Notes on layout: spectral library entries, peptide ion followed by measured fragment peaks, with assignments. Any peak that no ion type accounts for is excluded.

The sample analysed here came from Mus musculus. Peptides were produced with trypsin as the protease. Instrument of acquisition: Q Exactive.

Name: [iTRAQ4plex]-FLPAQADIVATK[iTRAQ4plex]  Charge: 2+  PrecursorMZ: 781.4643
101.071	12	Imm-Q
120.081	25	Imm-F
145.108	86	whole tag
169.097	14	int. PA
200.102	11	int. AQ
264.182	30	a1
291.214	100	y1
292.177	89	b1
297.155	56	int. PAQ
300.156	11	int. ADI
315.129	12	int. QAD
368.194	22	int. PAQA
377.267	10	a2
392.262	73	y2
405.261	40	b2
445.288	11	y3-H2O
463.300	78	y3
483.219	76	int. PAQAD
544.359	9	y4-H2O
562.368	50	y4
573.353	8	b4
596.306	23	int. PAQADI
675.451	32	y5
790.478	20	y6
861.514	18	y7
887.477	18	b7
972.553	10	y8-NH3
1060.609	13	y9
1157.661	61	y10
Confidence in the match: 99%